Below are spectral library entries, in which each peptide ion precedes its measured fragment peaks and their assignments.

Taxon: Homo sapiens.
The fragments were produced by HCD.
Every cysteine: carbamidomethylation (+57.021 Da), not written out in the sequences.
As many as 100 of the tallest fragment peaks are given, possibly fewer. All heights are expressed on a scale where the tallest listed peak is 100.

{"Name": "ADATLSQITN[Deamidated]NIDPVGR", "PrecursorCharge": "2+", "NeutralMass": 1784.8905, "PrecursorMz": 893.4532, "ms2": [[129.10, 6], [130.09, 7], [138.05, 5], [155.08, 5], [175.12, 19, "y1"], [187.07, 9, "b2"], [197.13, 6, "int. PV"], [201.12, 6, "int. LS"], [216.10, 5, "int. SQ"], [232.14, 19, "y2"], [258.11, 9, "b3"], [270.11, 7], [341.14, 28, "b4-18"], [359.16, 18, "b4"], [376.01, 5], [409.21, 6], [427.22, 6], [428.26, 100, "y4"], [454.23, 8, "b5-18"], [492.66, 7], [543.29, 7, "y5"], [564.09, 6], [619.32, 6], [751.35, 6], [770.41, 25, "y7"], [885.43, 22, "y8"], [986.49, 45, "y9"], [1099.56, 10, "y10"], [1212.84, 6], [1314.65, 30, "y12"], [1315.67, 9]]}
Estimated confidence: 95%